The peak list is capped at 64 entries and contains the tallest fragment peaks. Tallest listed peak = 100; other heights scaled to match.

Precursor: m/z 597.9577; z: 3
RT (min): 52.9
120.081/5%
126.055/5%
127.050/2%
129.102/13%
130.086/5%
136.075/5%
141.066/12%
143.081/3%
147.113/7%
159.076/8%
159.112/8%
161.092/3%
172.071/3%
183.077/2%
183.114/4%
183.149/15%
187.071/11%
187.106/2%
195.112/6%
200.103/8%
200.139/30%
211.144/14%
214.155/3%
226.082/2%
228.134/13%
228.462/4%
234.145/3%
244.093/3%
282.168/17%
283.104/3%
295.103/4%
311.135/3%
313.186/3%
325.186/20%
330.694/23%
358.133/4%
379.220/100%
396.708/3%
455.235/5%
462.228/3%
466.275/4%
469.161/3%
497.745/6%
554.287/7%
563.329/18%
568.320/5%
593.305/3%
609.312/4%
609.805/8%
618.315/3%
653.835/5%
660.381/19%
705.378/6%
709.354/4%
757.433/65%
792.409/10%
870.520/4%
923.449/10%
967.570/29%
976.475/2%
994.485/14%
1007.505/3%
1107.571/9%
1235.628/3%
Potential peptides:
1. ADGNQAQLAMSHLNGHK (confidence 99%)
Mods: none; Elemental formula: C73H118N26O25S; Precursor mass error: +1.7 ppm; Bonds covered: 13 of 16; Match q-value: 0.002; Species: Homo sapiens; Neutral mass: 1790.851 Da; Cleavage: one end was not made by the enzyme; Residues the ladder does not order: A1-D2, N14-H16
Fragment assignments:
y1 147.11
y4 455.24
y5 568.32
y6 705.38
y7 792.41
y7^2 396.71
y8 923.45
y8^2 462.23
y9 994.49
y9^2 497.75
y10 1107.57
y10^2 554.29
y11 1235.63
y11^2 618.32
y12^2 653.84
b2 187.07
b3 244.09
b4 358.13
y1-H2O 129.10
y1-NH3 130.09
y9-H2O 976.48
y11-H2O^2 609.31
y11-NH3^2 609.81
y13-NH3^2 709.35
b3-H2O 226.08
b5-NH3 469.16
a2 159.08
internal AQL 313.19

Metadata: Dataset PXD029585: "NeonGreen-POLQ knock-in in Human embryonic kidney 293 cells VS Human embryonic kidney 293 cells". Sample organism: Homo sapiens. The sample: strain: HEK-293T; material: nuclear extract; extract: mNeonGreen-Trap immunoprecipitation. Proteolysis was carried out with trypsin. Acquisition details: instrument Orbitrap Exploris 480, fragmentation HCD.